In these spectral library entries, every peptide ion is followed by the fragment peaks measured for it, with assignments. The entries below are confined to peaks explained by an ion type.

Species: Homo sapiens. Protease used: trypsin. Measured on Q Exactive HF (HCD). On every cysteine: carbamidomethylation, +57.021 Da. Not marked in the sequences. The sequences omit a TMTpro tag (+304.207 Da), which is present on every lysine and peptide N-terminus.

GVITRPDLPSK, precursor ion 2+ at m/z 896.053
[1340.791]=28 b10
[1330.802]=42 y9
[1156.701]=147 b8
[1139.676]=35 b8-NH3
[1043.618]=1000 b7
[1026.592]=88 b7-NH3
[960.571]=138 y6
[887.542]=170 parent-NH3(2+)
[887.048]=59 parent-H2O(2+)
[831.539]=137 b5
[814.512]=63 b5-NH3
[803.544]=24 a5
[748.490]=404 y4
[675.436]=53 b4
[635.405]=266 y3
[578.852]=36 b8(2+)
[574.388]=89 b3
[538.354]=25 y2
[522.313]=164 b7(2+)
[461.304]=97 b2
[451.320]=125 y1
[433.310]=36 a2
[362.236]=60 b1
[305.214]=99 tag ion
Assignment confidence: 99%